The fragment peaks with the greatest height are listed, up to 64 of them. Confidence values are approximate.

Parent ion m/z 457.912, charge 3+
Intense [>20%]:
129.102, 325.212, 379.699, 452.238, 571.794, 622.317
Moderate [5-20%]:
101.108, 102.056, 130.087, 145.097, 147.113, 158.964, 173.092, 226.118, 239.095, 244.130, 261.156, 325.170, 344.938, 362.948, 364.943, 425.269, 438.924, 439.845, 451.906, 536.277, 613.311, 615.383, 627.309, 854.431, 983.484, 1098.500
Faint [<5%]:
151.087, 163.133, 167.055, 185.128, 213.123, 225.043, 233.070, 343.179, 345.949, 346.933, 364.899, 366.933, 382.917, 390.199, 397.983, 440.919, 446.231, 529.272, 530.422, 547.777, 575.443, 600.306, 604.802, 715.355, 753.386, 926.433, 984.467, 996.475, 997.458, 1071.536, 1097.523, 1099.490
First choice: KTAAERPVEENK
How sure: 99%
Mods: none
Calculated monoisotopic mass: 1370.7154 Da
Intensity explained: 53%
Cleavages seen: 6 of 11
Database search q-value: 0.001
Source protein: Histone H2B.1 (At1g07790, Q9LQQ4)
Organism: Arabidopsis thaliana
Order not shown by the fragments: A4-E9
Ion assignments:
mz,ion
101.11,a1
102.06,imm. E
129.10,y1-H2O
130.09,y1-NH3
147.11,y1
213.12,b2-NH3
244.13,y2-NH3
261.16,y2
390.20,y3
451.91,parent-H2O^3+
452.24,parent-NH3^3+
536.28,y9^2+
547.78,b10-NH3^2+
571.79,y10^2+
604.80,b11-NH3^2+
613.31,b11^2+
622.32,y11^2+
854.43,y7-NH3
983.48,y8-NH3
1071.54,y9

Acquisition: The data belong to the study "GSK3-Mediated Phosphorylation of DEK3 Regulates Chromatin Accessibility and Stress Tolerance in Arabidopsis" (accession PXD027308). Sample species: Arabidopsis thaliana. The study asks how GSK3 (ASKβ/AtSK31)-mediated phosphorylation of the chromatin protein DEK3 at T313 changes nuclear DEK3 protein complexes in Arabidopsis. GFP immunoprecipitations from cross-linked nuclear extracts of seedlings expressing wild-type DEK3-GFP, phospho-null T313A or phospho-mimic T313D DEK3-GFP were compared with untagged Col-0 controls, in three batches. Recorded for this sample: material: seedling nuclei; time: 10 days old; genotype: DEK3 T313A-GFP (phospho-null); treatment: GFP immunoprecipitation; extract: anti-GFP pull-down of cross-linked nuclear extract. Digestion was done with trypsin. The instrument in this experiment was Q Exactive; ions were fragmented by HCD.